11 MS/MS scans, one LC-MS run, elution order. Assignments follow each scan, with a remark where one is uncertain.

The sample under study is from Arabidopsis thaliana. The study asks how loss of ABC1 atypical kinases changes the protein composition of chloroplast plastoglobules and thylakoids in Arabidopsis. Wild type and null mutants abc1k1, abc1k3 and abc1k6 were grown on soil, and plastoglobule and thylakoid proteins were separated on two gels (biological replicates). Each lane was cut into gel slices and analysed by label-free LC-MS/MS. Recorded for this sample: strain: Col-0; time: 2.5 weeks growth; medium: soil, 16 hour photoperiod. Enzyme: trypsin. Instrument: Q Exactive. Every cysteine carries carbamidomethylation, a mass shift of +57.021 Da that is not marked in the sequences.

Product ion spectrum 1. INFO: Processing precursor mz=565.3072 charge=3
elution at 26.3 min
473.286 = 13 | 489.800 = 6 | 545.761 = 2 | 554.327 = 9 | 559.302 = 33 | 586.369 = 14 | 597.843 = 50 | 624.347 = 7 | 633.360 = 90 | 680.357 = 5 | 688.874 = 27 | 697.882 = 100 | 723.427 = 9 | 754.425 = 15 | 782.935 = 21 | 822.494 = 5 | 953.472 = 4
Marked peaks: 473.29 [y4], 586.37 [y5], 723.43 [y6], 822.49 [y7], 489.80 [y8^2+], 554.33 [y9^2+], 597.84 [y10^2+], 633.36 [y11^2+], 697.88 [y12^2+], 754.43 [y13^2+], 782.94 [y14^2+], 624.35 [y11-H2O^2+], 688.87 [y12-H2O^2+], 953.47 [b9-H2O], 559.30 [precursor-H2O^3+]
Likeliest peptide: EGLEASERVHIAQVR (very strong)
Monoisotopic mass: 1692.8907 Da
Bond coverage: 11 of 14
Observed mass: 1692.900 Da
Stretches of unproven order: A12-R15

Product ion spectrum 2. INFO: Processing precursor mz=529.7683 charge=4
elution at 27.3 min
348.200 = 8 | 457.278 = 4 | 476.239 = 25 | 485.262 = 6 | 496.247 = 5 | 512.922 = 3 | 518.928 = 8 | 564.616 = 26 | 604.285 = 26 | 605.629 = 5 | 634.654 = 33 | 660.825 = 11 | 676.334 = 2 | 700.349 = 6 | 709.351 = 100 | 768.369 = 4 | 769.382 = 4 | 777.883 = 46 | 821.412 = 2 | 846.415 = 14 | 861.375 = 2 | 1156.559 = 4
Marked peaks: 676.33 [y5], 496.25 [y8^2+], 604.29 [y10^2+], 660.83 [y11^2+], 709.35 [y12^2+], 777.88 [y13^2+], 518.93 [y13^3+], 846.42 [y14^2+], 564.62 [y14^3+], 634.65 [y16^3+], 861.38 [y7-NH3], 700.35 [y12-H2O^2+], 769.38 [y13-NH3^2+], 485.26 [int PIHH]
Likeliest peptide: DVPIHHPLSELSDREESR (strong)
Monoisotopic mass: 2115.0345 Da
Bond coverage: 8 of 17
Observed mass: 2115.044 Da
Stretches of unproven order: D1-V2, P3-I4, S9-E10, L11-D13, R14-R18

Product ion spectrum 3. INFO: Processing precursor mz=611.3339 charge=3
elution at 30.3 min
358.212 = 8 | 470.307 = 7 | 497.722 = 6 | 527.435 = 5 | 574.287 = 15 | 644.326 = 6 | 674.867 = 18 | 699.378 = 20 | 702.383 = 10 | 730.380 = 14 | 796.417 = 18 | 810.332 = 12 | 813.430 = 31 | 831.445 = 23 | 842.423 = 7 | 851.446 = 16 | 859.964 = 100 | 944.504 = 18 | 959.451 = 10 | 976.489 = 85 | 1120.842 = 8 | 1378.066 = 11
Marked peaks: 358.21 [y4], 574.29 [y6], 702.38 [y7], 944.50 [y9], 674.87 [y12^2+], 831.45 [y15^2+], 859.96 [y16^2+], 730.38 [y13-H2O^2+], 851.45 [y16-NH3^2+]
Likeliest peptide: IGAIEFEKEIKSEGPGK (strong)
Monoisotopic mass: 1830.9727 Da
Bond coverage: 7 of 16
Observed mass: 1830.980 Da
Stretches of unproven order: A3-E5, F6-K8, E9-I10, S12-E13, G14-K17

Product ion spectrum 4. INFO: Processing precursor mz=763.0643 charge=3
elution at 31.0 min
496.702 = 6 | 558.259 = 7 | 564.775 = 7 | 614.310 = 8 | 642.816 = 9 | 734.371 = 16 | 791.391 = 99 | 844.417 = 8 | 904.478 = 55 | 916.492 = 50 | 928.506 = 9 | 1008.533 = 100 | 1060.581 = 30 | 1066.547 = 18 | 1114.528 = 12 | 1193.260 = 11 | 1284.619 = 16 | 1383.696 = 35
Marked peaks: 734.37 [y7], 791.39 [y8], 904.48 [y9], 1060.58 [y11], 916.49 [y17^2+], 1008.53 [y19^2+], 1114.53 [b10], 614.31 [b11^2+], 1284.62 [b12], 642.82 [b12^2+], 1383.70 [b13]
Likeliest peptide: GVDPSPYRQNLGVIGGQDVTSK (strong)
Monoisotopic mass: 2286.1604 Da
Bond coverage: 8 of 21
Observed mass: 2286.171 Da
Stretches of unproven order: G1-D3, P4-S5, P6-N10, G16-K22

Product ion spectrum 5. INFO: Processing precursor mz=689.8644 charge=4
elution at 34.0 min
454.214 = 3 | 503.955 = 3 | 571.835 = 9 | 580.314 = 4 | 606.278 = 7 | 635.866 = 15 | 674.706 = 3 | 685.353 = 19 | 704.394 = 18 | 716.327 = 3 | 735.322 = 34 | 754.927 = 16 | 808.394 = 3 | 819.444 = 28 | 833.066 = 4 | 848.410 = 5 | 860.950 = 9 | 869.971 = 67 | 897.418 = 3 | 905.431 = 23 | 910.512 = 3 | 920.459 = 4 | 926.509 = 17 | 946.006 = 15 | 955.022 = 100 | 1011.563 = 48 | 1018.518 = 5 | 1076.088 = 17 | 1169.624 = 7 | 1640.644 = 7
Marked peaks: 571.84 [y10^2+], 635.87 [y11^2+], 704.39 [y12^2+], 754.93 [y13^2+], 819.44 [y14^2+], 869.97 [y15^2+], 580.31 [y15^3+], 926.51 [y16^2+], 955.02 [y17^2+], 1011.56 [y18^2+], 674.71 [y18^3+], 1076.09 [y19^2+], 606.28 [b6], 735.32 [b7], 848.41 [b8], 905.43 [b9], 1018.52 [b10], 910.51 [y8-H2O], 860.95 [y15-H2O^2+], 946.01 [y17-H2O^2+], 685.35 [precursor-H2O^4+]
Likeliest peptide: HAGGPWELGLTETHQTLIANGLRER (strong)
Monoisotopic mass: 2755.4154 Da
Bond coverage: 10 of 24
Observed mass: 2755.428 Da
Stretches of unproven order: H1-W6, T16-R25

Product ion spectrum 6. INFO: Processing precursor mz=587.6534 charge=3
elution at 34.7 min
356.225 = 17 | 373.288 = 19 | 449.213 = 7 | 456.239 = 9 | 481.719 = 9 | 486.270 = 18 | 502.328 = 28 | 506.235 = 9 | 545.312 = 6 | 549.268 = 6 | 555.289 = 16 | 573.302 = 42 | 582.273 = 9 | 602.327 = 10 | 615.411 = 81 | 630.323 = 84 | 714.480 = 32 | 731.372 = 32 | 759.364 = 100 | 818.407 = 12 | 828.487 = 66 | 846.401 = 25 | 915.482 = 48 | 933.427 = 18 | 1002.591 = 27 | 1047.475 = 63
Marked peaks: 373.29 [y3], 502.33 [y4], 615.41 [y5], 714.48 [y6], 1002.59 [y9], 486.27 [b4], 573.30 [b5], 630.32 [b6], 759.36 [b7], 846.40 [b8], 933.43 [b9], 1047.48 [b10], 555.29 [b5-H2O], 602.33 [a6], 731.37 [a7], 818.41 [a8]
Likeliest peptide: RLDTSGESSNVLELIK (very strong)
Monoisotopic mass: 1759.9316 Da
Bond coverage: 10 of 15
Observed mass: 1759.938 Da
Stretches of unproven order: R1-T4, L14-K16

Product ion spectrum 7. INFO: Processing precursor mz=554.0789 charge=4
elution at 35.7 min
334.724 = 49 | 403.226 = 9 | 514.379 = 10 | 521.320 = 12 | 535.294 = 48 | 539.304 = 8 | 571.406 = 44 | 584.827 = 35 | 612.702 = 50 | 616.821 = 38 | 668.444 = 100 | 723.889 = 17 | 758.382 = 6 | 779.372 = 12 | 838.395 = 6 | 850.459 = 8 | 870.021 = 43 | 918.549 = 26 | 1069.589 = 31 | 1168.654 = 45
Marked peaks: 514.38 [y4], 668.44 [y6], 334.72 [y6^2+], 870.02 [y16^2+], 918.55 [y17^2+], 612.70 [y17^3+], 723.89 [b13^2+], 850.46 [b16^2+]
Likeliest peptide: TLYPGGYKRPELAVPGLLLR (strong)
Monoisotopic mass: 2212.2732 Da
Bond coverage: 5 of 19
Observed mass: 2212.286 Da
Stretches of unproven order: T1-Y3, G5-A13, P15-G16, L17-R20

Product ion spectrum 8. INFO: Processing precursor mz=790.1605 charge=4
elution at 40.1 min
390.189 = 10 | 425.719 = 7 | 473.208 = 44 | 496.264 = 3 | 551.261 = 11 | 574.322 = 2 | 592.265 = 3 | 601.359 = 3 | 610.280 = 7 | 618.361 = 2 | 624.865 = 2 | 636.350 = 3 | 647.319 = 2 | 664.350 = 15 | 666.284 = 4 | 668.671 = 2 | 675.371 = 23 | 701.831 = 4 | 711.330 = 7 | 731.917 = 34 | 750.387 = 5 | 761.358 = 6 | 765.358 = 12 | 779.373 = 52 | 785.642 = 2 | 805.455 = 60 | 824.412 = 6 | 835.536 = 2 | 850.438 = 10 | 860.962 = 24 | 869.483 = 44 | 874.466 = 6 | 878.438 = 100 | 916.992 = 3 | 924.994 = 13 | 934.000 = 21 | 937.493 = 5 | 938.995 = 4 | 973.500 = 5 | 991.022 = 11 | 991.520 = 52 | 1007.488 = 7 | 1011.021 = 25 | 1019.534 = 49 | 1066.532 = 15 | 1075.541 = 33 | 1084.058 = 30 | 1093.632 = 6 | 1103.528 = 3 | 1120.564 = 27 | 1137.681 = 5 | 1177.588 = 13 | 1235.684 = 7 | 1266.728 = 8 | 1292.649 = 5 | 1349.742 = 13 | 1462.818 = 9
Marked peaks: 779.37 [y6], 390.19 [y6^2+], 878.44 [y7], 991.52 [y8], 496.26 [y8^2+], 664.35 [y17^3+], 1292.65 [y22^2+], 647.32 [y5-H2O], 761.36 [y6-H2O], 973.50 [y8-H2O], 785.64 [precursor-H2O^4+]
Likeliest peptide: TELETFFGQNALESKDLSRIVNSFHFK (moderate)
Observed mass: 3156.613 Da

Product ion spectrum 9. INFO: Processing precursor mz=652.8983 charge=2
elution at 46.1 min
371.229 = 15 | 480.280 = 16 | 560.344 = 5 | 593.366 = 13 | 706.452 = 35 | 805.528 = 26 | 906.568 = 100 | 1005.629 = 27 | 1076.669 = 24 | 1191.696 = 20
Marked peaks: 480.28 [y4], 593.37 [y5], 706.45 [y6], 805.53 [y7], 906.57 [y8], 1005.63 [y9], 1076.67 [y10], 1191.70 [y11], 371.23 [int AVTV]
Likeliest peptide: LDAVTVIISFVK (very strong)
Monoisotopic mass: 1303.7751 Da
Bond coverage: 8 of 11
Observed mass: 1303.782 Da
Stretches of unproven order: S9-K12

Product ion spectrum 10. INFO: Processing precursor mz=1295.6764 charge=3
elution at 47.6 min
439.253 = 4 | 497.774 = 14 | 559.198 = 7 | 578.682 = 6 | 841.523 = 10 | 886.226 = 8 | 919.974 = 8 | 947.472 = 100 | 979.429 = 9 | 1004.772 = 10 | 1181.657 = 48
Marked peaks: 841.52 [y7], 1181.66 [y10], 947.47 [y17^2+], 439.25 [int PLLD]
Likeliest peptide: GVQPLLDAVVDYLPSPVEVPPMNGTDPENPEITIIR (weak)
Observed mass: 3884.007 Da

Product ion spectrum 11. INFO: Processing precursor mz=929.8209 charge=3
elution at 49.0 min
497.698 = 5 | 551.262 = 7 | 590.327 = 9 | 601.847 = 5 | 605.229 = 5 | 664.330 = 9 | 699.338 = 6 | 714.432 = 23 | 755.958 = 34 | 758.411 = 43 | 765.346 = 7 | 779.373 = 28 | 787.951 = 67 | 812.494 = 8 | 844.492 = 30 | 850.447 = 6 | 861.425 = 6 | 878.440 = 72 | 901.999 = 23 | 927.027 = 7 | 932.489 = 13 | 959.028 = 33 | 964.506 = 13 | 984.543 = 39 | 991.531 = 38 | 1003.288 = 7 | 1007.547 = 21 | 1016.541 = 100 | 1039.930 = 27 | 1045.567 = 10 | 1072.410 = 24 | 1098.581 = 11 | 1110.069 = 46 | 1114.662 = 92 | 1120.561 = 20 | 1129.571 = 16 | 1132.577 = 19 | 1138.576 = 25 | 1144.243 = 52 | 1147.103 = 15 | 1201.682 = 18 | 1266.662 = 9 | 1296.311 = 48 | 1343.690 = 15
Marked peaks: none
Likeliest peptide: not identified
Observed mass: 2786.441 Da